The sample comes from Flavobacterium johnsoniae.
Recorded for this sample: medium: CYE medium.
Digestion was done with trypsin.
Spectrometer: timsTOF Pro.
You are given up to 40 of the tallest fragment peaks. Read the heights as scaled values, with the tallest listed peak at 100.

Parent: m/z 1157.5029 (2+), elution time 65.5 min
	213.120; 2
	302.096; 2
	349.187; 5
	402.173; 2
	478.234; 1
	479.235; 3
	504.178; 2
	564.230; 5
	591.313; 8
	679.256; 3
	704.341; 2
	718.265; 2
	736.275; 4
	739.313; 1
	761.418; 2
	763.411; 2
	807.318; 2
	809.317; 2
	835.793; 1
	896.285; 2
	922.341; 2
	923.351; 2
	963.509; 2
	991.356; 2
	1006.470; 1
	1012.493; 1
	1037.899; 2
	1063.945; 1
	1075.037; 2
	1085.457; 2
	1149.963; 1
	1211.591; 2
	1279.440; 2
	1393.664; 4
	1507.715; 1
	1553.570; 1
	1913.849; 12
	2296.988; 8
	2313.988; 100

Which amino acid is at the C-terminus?
Lysine [K].

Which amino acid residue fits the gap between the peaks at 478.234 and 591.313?
The match is leucine or isoleucine (L/I): gap 113.079, residue mass 113.084.

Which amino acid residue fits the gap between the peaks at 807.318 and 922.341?
The match is aspartate (D): gap 115.023, residue mass 115.027.

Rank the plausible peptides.
- DGEVYN[+0.9840]GADDDGSGTVAVIEMAK: confident

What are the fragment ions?
302.096 [b3], 349.187 [y3], 478.234 [y4], 564.230 [b5], 591.313 [y5], 679.256 [b6], 718.265 [b7-H2O], 736.275 [b7], 761.418 [y7], 807.318 [b8], 922.341 [b9], 1279.440 [b13-NH3], 1507.715 [y15], 1553.570 [b16], 1913.849 [y19], 2313.988 [prec]

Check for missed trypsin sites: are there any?
No.